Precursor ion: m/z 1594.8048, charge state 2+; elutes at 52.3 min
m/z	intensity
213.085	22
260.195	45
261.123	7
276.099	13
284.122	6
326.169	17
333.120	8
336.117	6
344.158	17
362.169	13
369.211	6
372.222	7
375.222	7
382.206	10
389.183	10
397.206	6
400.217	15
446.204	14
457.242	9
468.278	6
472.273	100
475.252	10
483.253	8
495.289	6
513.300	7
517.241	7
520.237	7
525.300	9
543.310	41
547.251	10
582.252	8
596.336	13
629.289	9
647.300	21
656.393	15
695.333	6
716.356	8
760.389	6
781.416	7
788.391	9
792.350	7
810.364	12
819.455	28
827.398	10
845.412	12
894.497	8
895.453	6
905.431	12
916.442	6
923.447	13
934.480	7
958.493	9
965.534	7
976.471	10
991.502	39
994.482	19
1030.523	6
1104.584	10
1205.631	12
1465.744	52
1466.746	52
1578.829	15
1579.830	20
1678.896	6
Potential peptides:
1. LGASALM(ox)QGLADGYFVLPYTIGDYLAPDIK: firm
Mass error: -6.3 ppm; Explained intensity: 80%; Backbone bonds with an ion: 17 of 29; Species: Flavobacterium johnsoniae; Neutral mass: 3187.595 Da; Order taken from the database: L1-A5, M7-Q8, A11-V16, P18-Y19, I29-K30
Assigned peaks:
213.085 → internal PD
260.195 → y_2
261.123 → internal LM(ox)
276.099 → internal M(ox)Q
284.122 → internal APD
326.169 → internal PDI
333.120 → internal M(ox)QG
336.117 → internal DGY
344.158 → internal PYT-H2O
362.169 → internal PYT
372.222 → a_5
375.222 → y_3
382.206 → b_5-H2O
389.183 → internal LM(ox)Q
397.206 → internal LAPD
400.217 → b_5
446.204 → internal LM(ox)QG
472.273 → y_4
475.252 → internal LPYT
495.289 → b_6-H2O
513.300 → b_6
525.300 → y_5-H2O
543.310 → y_5
596.336 → b_7-CH4SO
647.300 → internal PYTIGD
656.393 → y_6
781.416 → b_9-CH4SO
788.391 → b_8
819.455 → y_7
827.398 → b_9-H2O
845.412 → b_9
894.497 → b_10-CH4SO
934.480 → y_8
958.493 → b_10
965.534 → b_11-CH4SO
991.502 → y_9
1104.584 → y_10
1205.631 → y_11
1465.744 → y_13
1466.746 → y_13 iso1
1578.829 → y_14
1579.830 → y_14 iso1

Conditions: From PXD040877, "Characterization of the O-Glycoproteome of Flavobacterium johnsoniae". The sample was taken from Flavobacterium johnsoniae UW101. Sample details: strain: UW101; material: soluble fraction; extract: SDS-PAGE gel bands, trypsin digest. The digesting enzyme was trypsin. The instrument was Orbitrap Fusion Lumos.